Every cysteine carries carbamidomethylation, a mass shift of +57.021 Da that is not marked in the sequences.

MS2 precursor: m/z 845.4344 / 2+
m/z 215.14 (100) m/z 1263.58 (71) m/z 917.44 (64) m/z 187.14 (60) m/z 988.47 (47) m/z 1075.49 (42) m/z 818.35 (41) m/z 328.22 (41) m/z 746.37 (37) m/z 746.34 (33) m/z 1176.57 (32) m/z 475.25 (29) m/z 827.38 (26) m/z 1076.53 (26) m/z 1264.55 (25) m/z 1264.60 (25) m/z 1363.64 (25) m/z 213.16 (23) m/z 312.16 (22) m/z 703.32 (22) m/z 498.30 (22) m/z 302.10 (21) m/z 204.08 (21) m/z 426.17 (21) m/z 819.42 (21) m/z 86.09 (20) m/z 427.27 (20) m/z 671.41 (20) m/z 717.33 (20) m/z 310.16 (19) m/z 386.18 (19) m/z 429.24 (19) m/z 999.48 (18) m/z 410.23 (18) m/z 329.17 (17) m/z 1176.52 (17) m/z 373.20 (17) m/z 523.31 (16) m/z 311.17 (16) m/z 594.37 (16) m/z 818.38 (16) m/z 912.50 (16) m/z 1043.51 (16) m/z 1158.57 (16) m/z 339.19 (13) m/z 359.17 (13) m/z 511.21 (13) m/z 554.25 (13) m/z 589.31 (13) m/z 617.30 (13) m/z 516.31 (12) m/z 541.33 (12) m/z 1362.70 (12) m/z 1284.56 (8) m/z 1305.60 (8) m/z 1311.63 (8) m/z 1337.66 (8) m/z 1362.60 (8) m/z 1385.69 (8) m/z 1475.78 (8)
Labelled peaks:
y4: 475.25
y8: 917.44
y9: 988.47
y10: 1075.49
y11: 1176.57
y12: 1263.58
b2: 215.14
b3: 328.22
imm L/I: 86.09
Potential peptides:
1. TLLVSTSAVDNNEAQK	0.99
Modified residues: none; Monoisotopic mass: 1688.8581 Da; Mass error: -2.3 ppm; Matched intensity: 32%; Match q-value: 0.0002; Order not fixed by the main ion series: T1-L2, V9-N12, E13-K16

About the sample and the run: Organism: Homo sapiens. Enzymatic digestion was performed using trypsin. Instrument of acquisition: TripleTOF 5600.